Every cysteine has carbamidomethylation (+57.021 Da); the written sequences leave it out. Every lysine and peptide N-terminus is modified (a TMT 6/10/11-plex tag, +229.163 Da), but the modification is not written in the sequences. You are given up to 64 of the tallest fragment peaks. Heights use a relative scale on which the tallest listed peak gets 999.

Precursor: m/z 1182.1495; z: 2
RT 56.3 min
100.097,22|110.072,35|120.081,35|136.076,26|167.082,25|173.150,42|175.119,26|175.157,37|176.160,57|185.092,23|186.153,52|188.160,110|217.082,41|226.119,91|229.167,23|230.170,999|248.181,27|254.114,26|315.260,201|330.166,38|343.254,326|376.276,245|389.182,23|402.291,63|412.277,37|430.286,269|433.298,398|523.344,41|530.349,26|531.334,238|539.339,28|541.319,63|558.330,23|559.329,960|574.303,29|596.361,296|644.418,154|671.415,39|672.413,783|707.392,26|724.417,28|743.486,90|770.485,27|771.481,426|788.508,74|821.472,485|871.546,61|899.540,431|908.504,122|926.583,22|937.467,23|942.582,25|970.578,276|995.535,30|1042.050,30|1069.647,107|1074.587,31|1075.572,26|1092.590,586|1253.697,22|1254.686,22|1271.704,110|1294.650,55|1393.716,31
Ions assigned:
m/z 376.276: y1
m/z 433.298: y2
m/z 596.361: y3
m/z 724.417: y4
m/z 821.472: y5
m/z 908.504: y6
m/z 995.535: y7
m/z 1092.590: y8
m/z 1294.650: y10
m/z 1393.716: y11
m/z 343.254: b1
m/z 430.286: b2
m/z 559.329: b3
m/z 672.413: b4
m/z 771.481: b5
m/z 899.540: b6
m/z 970.578: b7
m/z 1069.647: b8
m/z 1271.704: b10
m/z 707.392: y4-NH3
m/z 1074.587: y8-H2O
m/z 1075.572: y8-NH3
m/z 412.277: b2-H2O
m/z 541.319: b3-H2O
m/z 1253.697: b10-H2O
m/z 1254.686: b10-NH3
m/z 315.260: a1
m/z 402.291: a2
m/z 531.334: a3
m/z 644.418: a4
m/z 743.486: a5
m/z 871.546: a6
m/z 942.582: a7
m/z 167.082: internal-PS-H2O
m/z 185.092: internal-PS
m/z 217.082: internal-SE
m/z 226.119: internal-PQ
m/z 330.166: internal-SEL
m/z 389.182: internal-PQY
m/z 136.076: imm(Y)
m/z 230.170: intact tag
What it could be:
1. LSELVQAVSDPSSPQYGK (confidence 0.99)
Formula: C99[13C]8H173N23[15N]2O34; Precursor error: +2.5 ppm; Explained intensity: 91%; Bonds covered: 16 of 17; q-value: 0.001; From protein: Tripeptidyl-peptidase 1 (Tpp1, O89023); Residues: 61-78; Organism: Mus musculus; Measured neutral mass: 2362.284 Da; Residues whose order the peaks leave open: S9-D10

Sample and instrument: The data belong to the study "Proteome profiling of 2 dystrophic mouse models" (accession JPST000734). Source organism: Mus musculus. Digestion protease: trypsin. Tandem mass spectra were obtained on Q Exactive by means of HCD fragmentation.